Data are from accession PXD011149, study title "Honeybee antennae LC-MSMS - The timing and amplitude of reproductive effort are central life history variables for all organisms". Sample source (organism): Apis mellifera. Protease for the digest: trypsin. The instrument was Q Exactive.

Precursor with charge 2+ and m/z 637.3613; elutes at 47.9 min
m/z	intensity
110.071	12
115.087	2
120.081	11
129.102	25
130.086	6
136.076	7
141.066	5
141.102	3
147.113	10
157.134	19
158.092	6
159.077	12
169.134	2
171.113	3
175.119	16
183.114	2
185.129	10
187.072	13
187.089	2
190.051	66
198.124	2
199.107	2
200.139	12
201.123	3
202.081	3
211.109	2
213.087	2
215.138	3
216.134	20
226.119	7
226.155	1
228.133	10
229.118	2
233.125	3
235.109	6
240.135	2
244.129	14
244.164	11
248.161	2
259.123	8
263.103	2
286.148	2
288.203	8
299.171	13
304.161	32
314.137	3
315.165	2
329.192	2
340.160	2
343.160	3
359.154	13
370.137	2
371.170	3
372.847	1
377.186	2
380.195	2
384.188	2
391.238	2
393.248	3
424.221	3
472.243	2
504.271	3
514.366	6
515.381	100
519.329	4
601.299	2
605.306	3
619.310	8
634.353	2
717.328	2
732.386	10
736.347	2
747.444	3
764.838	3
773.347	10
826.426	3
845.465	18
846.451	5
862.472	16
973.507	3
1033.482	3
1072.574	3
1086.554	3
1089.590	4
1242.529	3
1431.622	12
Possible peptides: {"ALNIDIDKFPK": 0.99}
Calculated monoisotopic mass: 1272.7078 Da
Explained intensity: 21%
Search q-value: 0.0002
Organism: Apis mellifera
Observed mass: 1272.708 Da
Fragment annotation: 129.102 [y1-H2O]; 157.134 [a2]; 862.472 [y7]; 299.171 [b3]; 120.081 [immonium F]; 244.164 [y2]; 147.113 [y1]; 185.129 [b2]; 130.086 [y1-NH3]; 1089.590 [y9]; 519.329 [y4]; 747.444 [y6]; 1072.574 [y9-NH3]; 391.238 [y3]; 634.353 [y5]; 226.155 [y2-H2O]